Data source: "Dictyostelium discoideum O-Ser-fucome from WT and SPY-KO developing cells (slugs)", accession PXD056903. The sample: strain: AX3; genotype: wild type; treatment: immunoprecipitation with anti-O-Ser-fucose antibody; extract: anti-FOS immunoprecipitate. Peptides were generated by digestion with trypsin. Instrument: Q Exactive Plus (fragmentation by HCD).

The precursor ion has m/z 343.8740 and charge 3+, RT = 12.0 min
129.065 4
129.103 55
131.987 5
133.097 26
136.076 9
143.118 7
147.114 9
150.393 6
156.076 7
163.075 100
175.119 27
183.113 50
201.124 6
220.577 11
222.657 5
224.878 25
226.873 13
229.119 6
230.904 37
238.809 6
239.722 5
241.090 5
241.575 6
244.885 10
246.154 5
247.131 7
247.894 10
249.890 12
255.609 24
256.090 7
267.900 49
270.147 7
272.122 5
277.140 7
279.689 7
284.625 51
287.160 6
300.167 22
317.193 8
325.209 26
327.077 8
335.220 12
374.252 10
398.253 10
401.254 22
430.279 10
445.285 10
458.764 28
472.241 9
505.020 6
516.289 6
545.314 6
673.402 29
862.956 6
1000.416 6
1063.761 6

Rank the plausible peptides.
LDKDLAARK (99%)

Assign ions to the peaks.
m/z 147.114: y(1)
m/z 374.252: y(3)
m/z 445.285: y(4)
m/z 279.689: y(5)^2
m/z 673.402: y(6)
m/z 401.254: y(7)^2
m/z 458.764: y(8)^2
m/z 229.119: b(2)
m/z 472.241: b(4)
m/z 129.103: y(1)-H2O
m/z 201.124: a(2)

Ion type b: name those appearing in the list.
b2 and b4.